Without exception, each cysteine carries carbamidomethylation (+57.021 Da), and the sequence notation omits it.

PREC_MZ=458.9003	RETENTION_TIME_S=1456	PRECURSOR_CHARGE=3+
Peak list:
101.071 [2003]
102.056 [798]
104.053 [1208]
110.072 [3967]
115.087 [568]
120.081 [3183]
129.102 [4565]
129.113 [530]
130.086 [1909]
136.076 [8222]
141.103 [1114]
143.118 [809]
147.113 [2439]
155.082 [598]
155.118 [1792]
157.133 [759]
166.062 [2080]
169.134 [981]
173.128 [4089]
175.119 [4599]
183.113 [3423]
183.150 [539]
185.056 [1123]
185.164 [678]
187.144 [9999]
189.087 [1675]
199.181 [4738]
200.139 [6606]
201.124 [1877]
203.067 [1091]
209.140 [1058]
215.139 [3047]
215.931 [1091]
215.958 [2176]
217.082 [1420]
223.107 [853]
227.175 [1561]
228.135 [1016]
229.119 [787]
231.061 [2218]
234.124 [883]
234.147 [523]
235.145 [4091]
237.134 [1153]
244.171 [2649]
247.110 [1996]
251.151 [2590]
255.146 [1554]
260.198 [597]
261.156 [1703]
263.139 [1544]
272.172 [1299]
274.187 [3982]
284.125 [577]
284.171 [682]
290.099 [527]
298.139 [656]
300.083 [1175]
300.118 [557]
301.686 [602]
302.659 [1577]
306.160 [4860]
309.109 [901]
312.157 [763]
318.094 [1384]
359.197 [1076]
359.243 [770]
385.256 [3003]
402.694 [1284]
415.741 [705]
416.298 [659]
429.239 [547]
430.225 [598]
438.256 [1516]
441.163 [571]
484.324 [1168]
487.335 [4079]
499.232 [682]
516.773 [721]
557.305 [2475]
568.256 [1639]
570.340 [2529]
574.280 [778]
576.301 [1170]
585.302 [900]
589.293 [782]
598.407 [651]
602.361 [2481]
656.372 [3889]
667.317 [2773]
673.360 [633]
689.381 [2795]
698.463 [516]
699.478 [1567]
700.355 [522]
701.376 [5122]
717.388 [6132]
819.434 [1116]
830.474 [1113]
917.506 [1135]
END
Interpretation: NLDDSIDDARLK
Conf.: high, 99%
Mods: none; Calculated mass: 1373.6787 Da; Share of listed intensity explained: 22%; Species: Echinococcus multilocularis; Observed mass: 1373.679 Da
Peak labels:
129.102  y1-H2O
129.113  immonium R
130.086  y1-NH3
147.113  y1
200.139  a2
228.135  b2
244.171  y4++
260.198  y2
301.686  y5++
359.197  y6++
415.741  y7++
416.298  y3
441.163  b4-NH3
487.335  y4
516.773  y9++
574.280  y10++
602.361  y5
700.355  y6-NH3
717.388  y6
830.474  y7
917.506  y8
Probable second peptide in the scan: VYVGDLPR, charge 2, m/z 459.76; its peaks: y1 175.119, b2 263.139, y2 272.172, y3 385.256, y5 557.305, y6 656.372, y7 819.434

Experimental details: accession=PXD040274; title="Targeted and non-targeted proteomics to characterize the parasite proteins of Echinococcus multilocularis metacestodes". The sample was taken from Echinococcus multilocularis. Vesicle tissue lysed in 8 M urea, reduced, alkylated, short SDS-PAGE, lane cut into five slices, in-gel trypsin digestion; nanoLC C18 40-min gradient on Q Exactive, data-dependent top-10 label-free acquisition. Sample conditions: material: metacestode vesicle tissue; method: nanoLC C18, Q Exactive, data-dependent label-free. Proteolysis was carried out with trypsin. Tandem mass spectra were obtained by HCD.